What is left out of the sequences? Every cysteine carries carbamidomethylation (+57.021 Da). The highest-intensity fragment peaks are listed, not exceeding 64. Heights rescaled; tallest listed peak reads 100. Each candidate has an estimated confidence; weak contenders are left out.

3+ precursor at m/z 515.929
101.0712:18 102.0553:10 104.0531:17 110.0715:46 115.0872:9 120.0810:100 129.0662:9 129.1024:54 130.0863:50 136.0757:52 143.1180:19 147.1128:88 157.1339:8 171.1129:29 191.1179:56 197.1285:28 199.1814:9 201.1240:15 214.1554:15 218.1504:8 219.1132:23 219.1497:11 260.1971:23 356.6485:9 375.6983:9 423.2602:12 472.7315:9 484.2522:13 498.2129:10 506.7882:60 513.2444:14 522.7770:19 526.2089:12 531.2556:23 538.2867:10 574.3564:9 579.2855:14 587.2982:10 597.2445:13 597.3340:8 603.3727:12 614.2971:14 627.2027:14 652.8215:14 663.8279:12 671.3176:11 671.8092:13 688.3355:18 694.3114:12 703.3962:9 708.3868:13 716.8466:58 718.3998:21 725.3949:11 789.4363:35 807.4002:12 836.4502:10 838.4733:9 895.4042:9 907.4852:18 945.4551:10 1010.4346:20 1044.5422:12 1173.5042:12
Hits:
1. LGAMEHAQAVDYIK (very strong, 99%)
Molecular formula: C68H108N18O21S; Monoisotopic mass: 1544.7657 Da; Backbone bonds with an ion: 12 of 13
Peak identities: 147.1128 is y1; 260.1971 is y2; 423.2602 is y3; 538.2867 is y4; 708.3868 is y6; 836.4502 is y7; 907.4852 is y8; 1044.5422 is y9; 522.7770 is y9 2+; 587.2982 is y10 2+; 652.8215 is y11 2+; 688.3355 is y12 2+; 716.8466 is y13 2+; 171.1129 is b2; 129.1024 is y1-H2O; 130.0863 is y1-NH3; 143.1180 is a2; 214.1554 is a3; 129.0662 is internal GA; 101.0712 is imm(Q); 102.0553 is imm(E); 104.0531 is imm(M); 110.0715 is imm(H); 136.0757 is imm(Y)

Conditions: Organism(s): Homo sapiens. Sample conditions: method: Q Exactive, LC-MS/MS. Acquired with HCD fragmentation.